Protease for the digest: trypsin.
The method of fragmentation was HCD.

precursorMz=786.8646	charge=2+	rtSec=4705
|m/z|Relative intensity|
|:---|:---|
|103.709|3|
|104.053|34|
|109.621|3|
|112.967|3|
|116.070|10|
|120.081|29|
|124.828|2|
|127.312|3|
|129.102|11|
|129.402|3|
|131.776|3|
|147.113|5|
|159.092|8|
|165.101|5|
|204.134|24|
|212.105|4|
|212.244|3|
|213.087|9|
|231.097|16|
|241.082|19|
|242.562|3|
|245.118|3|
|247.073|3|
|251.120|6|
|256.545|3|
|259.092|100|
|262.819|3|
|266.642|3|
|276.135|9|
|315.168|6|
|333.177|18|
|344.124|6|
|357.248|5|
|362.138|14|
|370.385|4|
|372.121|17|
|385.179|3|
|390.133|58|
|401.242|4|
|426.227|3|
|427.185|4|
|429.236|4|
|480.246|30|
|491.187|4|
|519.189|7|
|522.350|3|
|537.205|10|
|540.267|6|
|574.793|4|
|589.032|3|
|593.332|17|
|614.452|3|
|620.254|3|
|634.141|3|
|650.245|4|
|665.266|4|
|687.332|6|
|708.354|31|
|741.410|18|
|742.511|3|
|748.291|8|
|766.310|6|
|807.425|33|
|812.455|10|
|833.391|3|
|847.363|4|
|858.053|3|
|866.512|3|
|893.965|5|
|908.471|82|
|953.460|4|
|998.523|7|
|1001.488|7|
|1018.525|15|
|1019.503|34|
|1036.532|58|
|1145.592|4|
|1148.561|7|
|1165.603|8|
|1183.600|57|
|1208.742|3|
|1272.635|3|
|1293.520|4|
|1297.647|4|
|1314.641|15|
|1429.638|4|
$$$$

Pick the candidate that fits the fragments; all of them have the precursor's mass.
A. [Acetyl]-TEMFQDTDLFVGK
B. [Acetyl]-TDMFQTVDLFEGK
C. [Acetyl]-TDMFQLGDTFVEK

B.

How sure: 99%
Explained peaks: y1+ +K at 147.113, y2+ +G at 204.134, y3+ +E at 333.177, y4+ +F at 480.246, y5+ +L at 593.332, y6+ +D at 708.354, y7+ +V at 807.425, y8+ +T at 908.471, y9+ +Q at 1036.532, y10+ +F at 1183.600, y11+ +M at 1314.641, b2+ +[Acetyl]-TD at 259.092, b3+ +M at 390.133, b4+ +F at 537.205, b5+ +Q at 665.266, b6+ +T at 766.310, y1-H2O+ at 129.102, y3-H2O+ at 315.168, y9-H2O+ at 1018.525, y9-NH3+ at 1019.503, b2-H2O+ at 241.082, b3-H2O+ at 372.121, b4-H2O+ at 519.189, b6-H2O+ at 748.291, b7-H2O+ at 847.363, a1+ at 116.070, a2+ at 231.097, a3+ at 362.138, internal-DM at 247.073, internal-FQ at 276.135, internal-TVDL at 429.236, imm(M) at 104.053, imm(F) at 120.081